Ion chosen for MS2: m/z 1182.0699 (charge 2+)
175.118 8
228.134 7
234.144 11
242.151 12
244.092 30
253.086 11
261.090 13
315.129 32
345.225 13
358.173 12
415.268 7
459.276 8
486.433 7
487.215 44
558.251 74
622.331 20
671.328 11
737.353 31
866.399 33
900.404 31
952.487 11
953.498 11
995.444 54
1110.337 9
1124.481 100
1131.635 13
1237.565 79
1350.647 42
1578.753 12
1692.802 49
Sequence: (carb)-SINEALNDLLIEEEDYNGLR
Confidence: 90%
Other contenders: n/a
Elemental formula: C100H159N27O39 | Intensity explained: 86% | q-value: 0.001 | From protein: Clathrin heavy chain (NEMVEDRAFT_v1g163153, A7RVC0) | Residues: 1463-1482 | Protein's organism: Nematostella vectensis | Measured neutral mass: 2362.125 Da | Residues the ladder does not order: S1-N3, Y16-N17, G18-L19
Interpreted peaks: 175.118 (y1+) | 345.225 (y3+) | 622.331 (y5+) | 737.353 (y6+) | 866.399 (y7+) | 995.444 (y8+) | 1124.481 (y9+) | 1237.565 (y10+) | 1350.647 (y11+) | 1578.753 (y13+) | 1692.802 (y14+) | 358.173 (b3+) | 487.215 (b4+) | 558.251 (b5+) | 671.328 (b6+) | 900.404 (b8+) | 228.134 (int IN) | 244.092 (int NE) | 315.129 (int NEA)

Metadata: Species sampled: Nematostella vectensis. Digestion: trypsin. MS/MS acquired on Q Exactive. Peaks come from MaxQuant's processed lists, in which most multiply charged fragments are given as 1+.